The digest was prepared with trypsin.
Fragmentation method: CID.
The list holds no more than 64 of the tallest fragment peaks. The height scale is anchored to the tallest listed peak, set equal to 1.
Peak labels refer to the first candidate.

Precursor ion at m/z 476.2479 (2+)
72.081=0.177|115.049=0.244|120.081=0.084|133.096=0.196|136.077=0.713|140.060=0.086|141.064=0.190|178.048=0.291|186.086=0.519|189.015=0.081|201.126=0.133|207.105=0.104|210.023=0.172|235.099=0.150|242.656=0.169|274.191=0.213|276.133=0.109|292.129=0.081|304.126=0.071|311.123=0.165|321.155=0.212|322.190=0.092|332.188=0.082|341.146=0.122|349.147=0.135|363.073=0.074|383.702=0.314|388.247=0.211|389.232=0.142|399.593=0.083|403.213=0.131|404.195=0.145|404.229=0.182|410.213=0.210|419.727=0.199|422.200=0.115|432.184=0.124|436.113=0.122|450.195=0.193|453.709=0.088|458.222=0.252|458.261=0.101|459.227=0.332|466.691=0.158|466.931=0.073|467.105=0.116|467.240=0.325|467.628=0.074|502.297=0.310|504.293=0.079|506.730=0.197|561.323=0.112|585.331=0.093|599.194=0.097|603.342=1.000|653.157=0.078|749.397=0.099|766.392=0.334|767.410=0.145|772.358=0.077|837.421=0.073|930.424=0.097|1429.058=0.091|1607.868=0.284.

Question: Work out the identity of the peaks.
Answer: y2+ +VR (274.191), y4+ +VE (502.297), y5+ +T (603.342), y6+ +Y (766.392), y6++ (383.702), b2+ +GG (115.049), b3+ +A (186.086), b4+ +Y (349.147), b5+ +T (450.195), y5-H2O+ (585.331), y7-H2O++ (410.213), b5-H2O+ (432.184), a4+ (321.155), a5+ (422.200), p-H2O++ (467.240), internal GAY (292.129), Imm-V (72.081), Imm-Y (136.077)

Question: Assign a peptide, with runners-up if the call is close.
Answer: GGAYTVEVR
Confidence in the match: 0.98
Other possibilities: nothing close

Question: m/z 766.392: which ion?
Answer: m/z 766.392 is due to y6+, that is, the last 6 residues (YTVEVR), charge 1+.

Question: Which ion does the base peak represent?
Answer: The signal at m/z 603.342 corresponds to y5+, namely the last 5 residues (TVEVR), charge 1+.